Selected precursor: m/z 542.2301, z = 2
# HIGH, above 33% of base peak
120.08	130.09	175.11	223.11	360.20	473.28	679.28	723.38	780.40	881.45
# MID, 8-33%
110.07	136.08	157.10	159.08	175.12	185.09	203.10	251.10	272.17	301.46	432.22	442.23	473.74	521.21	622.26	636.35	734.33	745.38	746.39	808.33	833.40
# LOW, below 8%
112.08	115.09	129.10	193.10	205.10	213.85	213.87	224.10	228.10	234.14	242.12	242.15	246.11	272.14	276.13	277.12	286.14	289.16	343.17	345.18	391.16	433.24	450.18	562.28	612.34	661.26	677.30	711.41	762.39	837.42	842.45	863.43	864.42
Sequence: AGFEGTAC[Carbamidomethyl]DR - very likely
PTMs: carbamidomethylation on C8 | Molecular formula: C43H66N14O17S | Calculated monoisotopic mass: 1082.4451 Da | Error: +0.5 ppm | Bonds covered: 6 of 9 | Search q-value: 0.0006
Peak annotations:
- 120.08: imm F
- 175.12: y1
- 272.14: y2-H2O
- 276.13: b3
- 450.18: y3
- 521.21: y4
- 622.26: y5
- 661.26: y6-H2O
- 679.28: y6
- 808.33: y7
Probable co-eluting peptide: TTTGSYIANR, 2+, precursor 542.28. Ions: b2 203.10, y2 289.16, y3 360.20, y4 473.28, y5 636.35, y6 723.38, y7 780.40, y8 881.45

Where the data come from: Organism(s): Sus scrofa domesticus. The protease here was trypsin. Instrument used: Q Exactive HF. Fragmentation used: HCD.